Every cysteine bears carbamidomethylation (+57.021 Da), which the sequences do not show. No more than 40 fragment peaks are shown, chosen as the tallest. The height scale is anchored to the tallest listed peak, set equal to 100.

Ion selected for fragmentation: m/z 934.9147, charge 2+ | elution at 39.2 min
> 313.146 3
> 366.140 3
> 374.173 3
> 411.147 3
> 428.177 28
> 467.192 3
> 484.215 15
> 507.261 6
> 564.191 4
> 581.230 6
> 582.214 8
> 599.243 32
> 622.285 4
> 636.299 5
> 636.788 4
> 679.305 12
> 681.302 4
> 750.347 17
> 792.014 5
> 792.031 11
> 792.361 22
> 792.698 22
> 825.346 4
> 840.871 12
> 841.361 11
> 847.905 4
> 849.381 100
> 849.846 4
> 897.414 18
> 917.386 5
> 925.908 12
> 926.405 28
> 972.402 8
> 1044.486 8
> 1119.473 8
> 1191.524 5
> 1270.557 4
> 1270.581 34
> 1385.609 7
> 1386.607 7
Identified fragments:
| m/z | ion |
|---|---|
| 507.261 | y4 |
| 622.285 | y5 |
| 679.305 | y6 |
| 750.347 | y7 |
| 897.414 | y8 |
| 1044.486 | y9 |
| 1270.581 | y11 |
| 1385.609 | y12 |
| 849.381 | y15²⁺ |
| 484.215 | b5 |
| 599.243 | b6 |
| 825.346 | b8 |
| 972.402 | b9 |
| 1119.473 | b10 |
| 840.871 | y15-NH3²⁺ |
| 366.140 | b4-NH3 |
| 467.192 | b5-NH3 |
| 581.230 | b6-H2O |
| 582.214 | b6-NH3 |
| 925.908 | p-H2O²⁺ |
| 926.405 | p-NH3²⁺ |
| 374.173 | int PEF |
| 428.177 | int PNTD |
| 1386.607 | y12 13C |
Sequence: GNPNTDPEFFAGDCTVK
Certainty: 99%
Competing matches: nothing close
Mods: only the fixed ones
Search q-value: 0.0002
Residues whose order the peaks leave open: G1-N2, P3-T5, P7-E8, C14-K17

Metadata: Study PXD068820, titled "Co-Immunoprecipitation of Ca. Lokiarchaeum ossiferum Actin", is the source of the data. The sample derives from Candidatus Lokiarchaeum ossiferum. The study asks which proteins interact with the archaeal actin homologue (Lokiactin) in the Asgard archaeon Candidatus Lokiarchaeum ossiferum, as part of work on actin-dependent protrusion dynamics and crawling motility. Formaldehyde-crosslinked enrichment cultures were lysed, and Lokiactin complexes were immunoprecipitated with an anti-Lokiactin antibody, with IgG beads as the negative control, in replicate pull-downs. Sample details: material: formaldehyde-crosslinked cell lysate; treatment: anti-Lokiactin antibody pull-down; extract: immunoprecipitation, on-bead digest. Protein cleavage by trypsin. Spectrometer: timsTOF HT.